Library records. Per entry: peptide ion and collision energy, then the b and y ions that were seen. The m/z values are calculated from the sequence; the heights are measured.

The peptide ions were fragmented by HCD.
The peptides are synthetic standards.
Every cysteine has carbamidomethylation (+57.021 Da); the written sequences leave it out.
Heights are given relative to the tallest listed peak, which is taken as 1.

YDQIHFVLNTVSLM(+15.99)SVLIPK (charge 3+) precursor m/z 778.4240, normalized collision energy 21
{"mz": 147.113, "int": 0.080} y_1;
{"mz": 244.166, "int": 1.000} y_2;
{"mz": 357.250, "int": 0.190} y_3;
{"mz": 407.156, "int": 0.040} b_3;
{"mz": 458.780, "int": 0.070} y_8++;
{"mz": 470.334, "int": 0.080} y_4;
{"mz": 502.296, "int": 0.110} y_9++;
{"mz": 551.831, "int": 0.070} y_10++;
{"mz": 565.785, "int": 0.050} b_9++;
{"mz": 616.309, "int": 0.340} b_10++;
{"mz": 656.434, "int": 0.130} y_6;
{"mz": 665.843, "int": 0.120} b_11++;
{"mz": 709.359, "int": 0.140} b_12++;
{"mz": 803.470, "int": 0.220} y_7;
{"mz": 839.419, "int": 0.100} b_14++;
{"mz": 903.436, "int": 0.090} b_7;
{"mz": 916.554, "int": 0.100} y_8;
{"mz": 932.469, "int": 0.100} b_16++;
{"mz": 989.011, "int": 0.430} b_17++;
{"mz": 1003.586, "int": 0.690} y_9;
{"mz": 1016.520, "int": 0.090} b_8;
{"mz": 1045.553, "int": 0.360} b_18++;
{"mz": 1102.654, "int": 0.070} y_10;
{"mz": 1130.563, "int": 0.060} b_9;
{"mz": 1203.702, "int": 0.050} y_11;
{"mz": 1231.611, "int": 0.100} b_10;
{"mz": 1330.679, "int": 0.110} b_11

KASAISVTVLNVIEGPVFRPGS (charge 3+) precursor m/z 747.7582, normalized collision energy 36
{"mz": 106.050, "int": 0.060} y_1;
{"mz": 200.139, "int": 0.040} b_2;
{"mz": 260.124, "int": 0.160} y_3;
{"mz": 358.208, "int": 0.050} b_4;
{"mz": 379.724, "int": 0.080} b_8++;
{"mz": 380.211, "int": 0.200} y_7++;
{"mz": 408.722, "int": 0.040} y_8++;
{"mz": 416.225, "int": 0.140} y_4;
{"mz": 429.258, "int": 0.110} b_9++;
{"mz": 471.293, "int": 0.150} b_5;
{"mz": 485.800, "int": 0.100} b_10++;
{"mz": 542.822, "int": 0.140} b_11++;
{"mz": 558.325, "int": 0.080} b_6;
{"mz": 563.294, "int": 0.290} y_5;
{"mz": 592.356, "int": 0.260} b_12++;
{"mz": 657.393, "int": 0.130} b_7;
{"mz": 662.362, "int": 0.100} y_6;
{"mz": 713.419, "int": 0.030} b_14++;
{"mz": 742.417, "int": 0.040} y_14++;
{"mz": 758.441, "int": 0.180} b_8;
{"mz": 759.415, "int": 0.600} y_7;
{"mz": 816.436, "int": 1.000} y_8;
{"mz": 857.509, "int": 0.350} b_9;
{"mz": 945.479, "int": 0.660} y_9;
{"mz": 970.593, "int": 0.180} b_10;
{"mz": 1058.563, "int": 0.350} y_10;
{"mz": 1084.636, "int": 0.280} b_11;
{"mz": 1157.631, "int": 0.040} y_11;
{"mz": 1183.704, "int": 0.120} b_12;
{"mz": 1271.674, "int": 0.040} y_12

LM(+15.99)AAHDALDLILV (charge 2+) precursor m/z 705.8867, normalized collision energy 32
{"mz": 118.086, "int": 0.020} y_1;
{"mz": 231.170, "int": 0.600} y_2;
{"mz": 261.127, "int": 0.040} b_2;
{"mz": 363.666, "int": 0.040} b_7++;
{"mz": 420.208, "int": 0.030} b_8++;
{"mz": 477.721, "int": 1.000} b_9++;
{"mz": 534.263, "int": 0.200} b_10++;
{"mz": 540.260, "int": 0.050} b_5;
{"mz": 590.805, "int": 0.010} b_11++;
{"mz": 655.287, "int": 0.060} b_6;
{"mz": 726.324, "int": 0.090} b_7;
{"mz": 839.408, "int": 0.100} b_8;
{"mz": 954.435, "int": 0.840} b_9;
{"mz": 1067.519, "int": 0.910} b_10;
{"mz": 1180.603, "int": 0.290} b_11

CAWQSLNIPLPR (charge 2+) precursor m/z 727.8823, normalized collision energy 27
{"mz": 175.119, "int": 0.020} y_1;
{"mz": 232.075, "int": 0.410} b_2;
{"mz": 272.172, "int": 0.280} y_2;
{"mz": 385.256, "int": 0.030} y_3;
{"mz": 418.154, "int": 0.350} b_3;
{"mz": 482.309, "int": 1.000} y_4;
{"mz": 519.309, "int": 0.020} y_9++;
{"mz": 546.213, "int": 0.170} b_4;
{"mz": 612.348, "int": 0.170} y_10++;
{"mz": 633.245, "int": 0.050} b_5;
{"mz": 709.436, "int": 0.290} y_6;
{"mz": 746.329, "int": 0.020} b_6;
{"mz": 822.520, "int": 0.260} y_7;
{"mz": 860.372, "int": 0.070} b_7;
{"mz": 909.552, "int": 0.790} y_8;
{"mz": 973.456, "int": 0.200} b_8;
{"mz": 1037.610, "int": 0.500} y_9;
{"mz": 1223.690, "int": 0.260} y_10

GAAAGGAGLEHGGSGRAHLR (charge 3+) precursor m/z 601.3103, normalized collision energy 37
{"mz": 129.066, "int": 0.220} b_2;
{"mz": 175.119, "int": 0.150} y_1;
{"mz": 200.103, "int": 0.380} b_3;
{"mz": 271.140, "int": 0.020} b_4;
{"mz": 385.183, "int": 0.030} b_6;
{"mz": 455.752, "int": 0.110} y_9++;
{"mz": 496.299, "int": 0.020} y_4;
{"mz": 524.281, "int": 0.300} y_10++;
{"mz": 588.803, "int": 0.160} y_11++;
{"mz": 645.345, "int": 0.070} y_12++;
{"mz": 673.855, "int": 0.370} y_13++;
{"mz": 709.374, "int": 0.180} y_14++;
{"mz": 737.885, "int": 0.240} y_15++;
{"mz": 766.395, "int": 1.000} y_16++;
{"mz": 801.914, "int": 0.450} y_17++;
{"mz": 837.433, "int": 0.140} y_18++;
{"mz": 910.497, "int": 0.030} y_9

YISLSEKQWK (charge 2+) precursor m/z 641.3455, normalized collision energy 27
{"mz": 147.113, "int": 0.057} y_1;
{"mz": 277.155, "int": 0.257} b_2;
{"mz": 333.192, "int": 0.057} y_2;
{"mz": 364.187, "int": 0.114} b_3;
{"mz": 461.251, "int": 0.057} y_3;
{"mz": 503.272, "int": 0.543} y_8++;
{"mz": 559.814, "int": 0.171} y_9++;
{"mz": 589.346, "int": 0.057} y_4;
{"mz": 718.388, "int": 0.057} y_5;
{"mz": 805.420, "int": 0.286} y_6;
{"mz": 918.504, "int": 0.114} y_7;
{"mz": 949.499, "int": 0.057} b_8;
{"mz": 1005.536, "int": 1.000} y_8;
{"mz": 1118.620, "int": 0.029} y_9;
{"mz": 1135.578, "int": 0.057} b_9

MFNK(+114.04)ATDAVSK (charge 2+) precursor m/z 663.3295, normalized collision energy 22
{"mz": 147.113, "int": 0.150} y_1;
{"mz": 234.145, "int": 0.440} y_2;
{"mz": 279.116, "int": 0.230} b_2;
{"mz": 333.213, "int": 0.060} y_3;
{"mz": 393.159, "int": 0.120} b_3;
{"mz": 404.250, "int": 0.180} y_4;
{"mz": 467.254, "int": 0.100} y_8++;
{"mz": 519.277, "int": 0.150} y_5;
{"mz": 524.275, "int": 1.000} y_9++;
{"mz": 597.809, "int": 0.400} y_10++;
{"mz": 620.325, "int": 0.360} y_6;
{"mz": 635.297, "int": 0.440} b_4;
{"mz": 691.362, "int": 0.610} y_7;
{"mz": 706.334, "int": 0.240} b_5;
{"mz": 807.382, "int": 0.090} b_6;
{"mz": 922.409, "int": 0.140} b_7;
{"mz": 933.500, "int": 0.310} y_8;
{"mz": 993.446, "int": 0.100} b_8;
{"mz": 1047.543, "int": 0.500} y_9;
{"mz": 1092.514, "int": 0.410} b_9;
{"mz": 1179.546, "int": 0.130} b_10;
{"mz": 1194.611, "int": 0.050} y_10

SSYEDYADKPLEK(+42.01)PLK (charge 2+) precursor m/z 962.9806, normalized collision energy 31
{"mz": 147.113, "int": 0.190} y_1;
{"mz": 175.071, "int": 0.050} b_2;
{"mz": 260.197, "int": 0.100} y_2;
{"mz": 338.135, "int": 0.110} b_3;
{"mz": 357.250, "int": 0.860} y_3;
{"mz": 467.177, "int": 0.130} b_4;
{"mz": 497.818, "int": 0.020} y_8++;
{"mz": 527.355, "int": 0.420} y_4;
{"mz": 582.204, "int": 0.230} b_5;
{"mz": 590.850, "int": 0.030} y_10++;
{"mz": 656.398, "int": 0.120} y_5;
{"mz": 672.382, "int": 0.230} y_11++;
{"mz": 729.896, "int": 0.140} y_12++;
{"mz": 745.268, "int": 0.110} b_6;
{"mz": 769.482, "int": 0.060} y_6;
{"mz": 794.417, "int": 0.140} y_13++;
{"mz": 816.305, "int": 0.070} b_7;
{"mz": 866.535, "int": 1.000} y_7;
{"mz": 875.949, "int": 0.210} y_14++;
{"mz": 919.465, "int": 0.060} y_15++;
{"mz": 994.630, "int": 0.410} y_8;
{"mz": 1059.427, "int": 0.030} b_9;
{"mz": 1109.656, "int": 0.370} y_9;
{"mz": 1156.479, "int": 0.020} b_10;
{"mz": 1180.694, "int": 0.510} y_10;
{"mz": 1269.563, "int": 0.030} b_11;
{"mz": 1343.757, "int": 0.230} y_11;
{"mz": 1398.606, "int": 0.070} b_12;
{"mz": 1458.784, "int": 0.220} y_12;
{"mz": 1568.712, "int": 0.140} b_13;
{"mz": 1587.826, "int": 0.080} y_13

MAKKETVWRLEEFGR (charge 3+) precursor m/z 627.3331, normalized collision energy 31
{"mz": 175.119, "int": 0.079} y_1;
{"mz": 203.085, "int": 0.079} b_2;
{"mz": 331.180, "int": 0.053} b_3;
{"mz": 379.209, "int": 0.105} y_3;
{"mz": 459.275, "int": 0.026} b_4;
{"mz": 508.251, "int": 0.053} y_4;
{"mz": 546.783, "int": 0.053} y_8++;
{"mz": 588.317, "int": 0.053} b_5;
{"mz": 596.317, "int": 0.079} y_9++;
{"mz": 637.294, "int": 0.026} y_5;
{"mz": 646.841, "int": 0.290} y_10++;
{"mz": 711.362, "int": 0.763} y_11++;
{"mz": 750.378, "int": 0.053} y_6;
{"mz": 751.395, "int": 0.053} b_12++;
{"mz": 775.410, "int": 1.000} y_12++;
{"mz": 839.457, "int": 0.342} y_13++;
{"mz": 874.976, "int": 0.184} y_14++

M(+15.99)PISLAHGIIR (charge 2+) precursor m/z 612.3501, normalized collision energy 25
{"mz": 175.119, "int": 0.120} y_1;
{"mz": 245.095, "int": 0.280} b_2;
{"mz": 288.203, "int": 0.030} y_2;
{"mz": 358.180, "int": 0.550} b_3;
{"mz": 433.764, "int": 0.080} y_8++;
{"mz": 445.212, "int": 0.120} b_4;
{"mz": 458.309, "int": 0.170} y_4;
{"mz": 490.306, "int": 0.470} y_9++;
{"mz": 538.832, "int": 0.260} y_10++;
{"mz": 595.367, "int": 0.360} y_5;
{"mz": 629.333, "int": 0.080} b_6;
{"mz": 666.405, "int": 0.510} y_6;
{"mz": 766.392, "int": 0.080} b_7;
{"mz": 779.489, "int": 0.260} y_7;
{"mz": 866.521, "int": 1.000} y_8;
{"mz": 979.605, "int": 0.250} y_9;
{"mz": 1049.581, "int": 0.080} b_10;
{"mz": 1076.657, "int": 0.170} y_10

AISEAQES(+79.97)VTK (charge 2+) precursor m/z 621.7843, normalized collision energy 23
{"mz": 147.113, "int": 0.050} y_1;
{"mz": 185.128, "int": 0.430} b_2;
{"mz": 248.160, "int": 0.050} y_2;
{"mz": 272.160, "int": 0.100} b_3;
{"mz": 401.203, "int": 0.060} b_4;
{"mz": 421.686, "int": 0.020} y_7++;
{"mz": 472.240, "int": 0.080} b_5;
{"mz": 486.208, "int": 0.020} y_8++;
{"mz": 514.227, "int": 0.080} y_4;
{"mz": 529.724, "int": 0.440} y_9++;
{"mz": 586.266, "int": 0.070} y_10++;
{"mz": 600.299, "int": 0.040} b_6;
{"mz": 643.270, "int": 0.080} y_5;
{"mz": 729.341, "int": 0.040} b_7;
{"mz": 771.328, "int": 0.070} y_6;
{"mz": 842.366, "int": 0.310} y_7;
{"mz": 971.408, "int": 0.140} y_8;
{"mz": 1058.440, "int": 1.000} y_9

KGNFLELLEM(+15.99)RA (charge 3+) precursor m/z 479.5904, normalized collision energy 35
{"mz": 186.124, "int": 0.010} b_2;
{"mz": 246.156, "int": 0.060} y_2;
{"mz": 261.621, "int": 0.010} y_4++;
{"mz": 280.663, "int": 0.040} b_5++;
{"mz": 300.167, "int": 0.090} b_3;
{"mz": 318.163, "int": 0.100} y_5++;
{"mz": 345.184, "int": 0.030} b_6++;
{"mz": 374.705, "int": 0.020} y_6++;
{"mz": 393.191, "int": 0.360} y_3;
{"mz": 447.235, "int": 0.500} b_4;
{"mz": 522.234, "int": 1.000} y_4;
{"mz": 560.319, "int": 0.320} b_5;
{"mz": 626.324, "int": 0.040} y_10++;
{"mz": 635.318, "int": 0.570} y_5;
{"mz": 689.362, "int": 0.710} b_6;
{"mz": 748.402, "int": 0.180} y_6;
{"mz": 802.446, "int": 0.370} b_7;
{"mz": 877.445, "int": 0.060} y_7;
{"mz": 915.530, "int": 0.020} b_8